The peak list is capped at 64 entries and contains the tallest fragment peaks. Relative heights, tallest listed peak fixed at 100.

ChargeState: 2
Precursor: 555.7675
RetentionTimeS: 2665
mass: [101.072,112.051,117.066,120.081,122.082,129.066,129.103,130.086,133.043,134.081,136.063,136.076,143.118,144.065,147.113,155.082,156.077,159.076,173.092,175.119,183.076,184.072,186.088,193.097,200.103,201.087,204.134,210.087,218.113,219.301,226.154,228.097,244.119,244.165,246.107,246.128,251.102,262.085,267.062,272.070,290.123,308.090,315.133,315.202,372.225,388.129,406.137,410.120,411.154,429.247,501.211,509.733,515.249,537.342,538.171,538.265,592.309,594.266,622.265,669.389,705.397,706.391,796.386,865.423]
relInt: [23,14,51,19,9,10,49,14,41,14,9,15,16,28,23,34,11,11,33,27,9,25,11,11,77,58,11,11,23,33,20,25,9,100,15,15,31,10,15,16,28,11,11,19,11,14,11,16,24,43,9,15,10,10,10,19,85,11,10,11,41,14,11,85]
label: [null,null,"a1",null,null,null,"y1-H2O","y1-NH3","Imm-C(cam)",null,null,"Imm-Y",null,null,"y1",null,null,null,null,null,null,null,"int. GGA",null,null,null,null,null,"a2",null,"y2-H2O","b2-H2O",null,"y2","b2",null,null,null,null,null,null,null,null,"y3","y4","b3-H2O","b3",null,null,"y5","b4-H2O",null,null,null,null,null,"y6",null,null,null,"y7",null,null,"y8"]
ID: [Carbamidomethyl]-STC[Carbamidomethyl]IYGGAPK - favoured
Neutral mass: 1109.520 Da

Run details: Sample species: Homo sapiens. The sample: material: CD4+ T helper cells (TH0 culture); treatment: UV crosslinking; extract: oligo-dT RNA interactome capture eluate, RNase treated. The protease here was trypsin. Peptides were fragmented with HCD and the spectra were recorded on Q Exactive HF.